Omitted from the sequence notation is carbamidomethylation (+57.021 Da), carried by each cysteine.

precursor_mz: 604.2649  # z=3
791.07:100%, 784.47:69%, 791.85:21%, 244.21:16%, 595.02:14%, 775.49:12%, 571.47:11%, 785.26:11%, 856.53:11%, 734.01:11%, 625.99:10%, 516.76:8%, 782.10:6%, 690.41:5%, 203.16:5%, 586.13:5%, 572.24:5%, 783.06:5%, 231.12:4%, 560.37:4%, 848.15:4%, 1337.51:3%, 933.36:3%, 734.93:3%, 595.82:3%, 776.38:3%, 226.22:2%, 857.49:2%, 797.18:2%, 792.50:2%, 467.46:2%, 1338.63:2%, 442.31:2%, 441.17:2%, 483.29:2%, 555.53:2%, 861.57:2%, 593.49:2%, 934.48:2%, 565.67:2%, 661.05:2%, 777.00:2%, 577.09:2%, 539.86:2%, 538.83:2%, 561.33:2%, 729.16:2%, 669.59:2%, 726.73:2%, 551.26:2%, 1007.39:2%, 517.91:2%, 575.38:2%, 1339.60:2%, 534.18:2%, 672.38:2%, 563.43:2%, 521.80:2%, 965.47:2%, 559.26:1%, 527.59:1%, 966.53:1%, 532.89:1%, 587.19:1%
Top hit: VMNSEGEMTEKSEDPK, probability 99%
PTMs: none
Elemental formula: C72H119N19O31S2
Precursor mass error: -1.8 ppm
Backbone bonds with an ion: 7 of 15
Peak annotations: a2 = 203.16 | y2-H2O = 226.22 | b2 = 231.12 | y2 = 244.21 | y8^2 = 467.46 | y15^3 = 571.47 | y11^2 = 625.99 | y12^2 = 690.41 | y13^2 = 734.01 | b14-H2O^2 = 775.49 | b14^2 = 784.47 | y14^2 = 791.07 | y15^2 = 856.53 | y8 = 933.36 | y8+i = 934.48

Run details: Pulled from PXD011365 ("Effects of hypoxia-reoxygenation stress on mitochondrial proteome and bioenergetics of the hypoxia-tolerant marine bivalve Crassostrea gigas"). The specimen is from Magallana gigas. Sample details: material: gill mitochondria; extract: phosphoprotein-enriched mitochondrial proteins. Proteins were subjected to digestion with trypsin. Expect fragment mass errors of up to 0.5 m/z.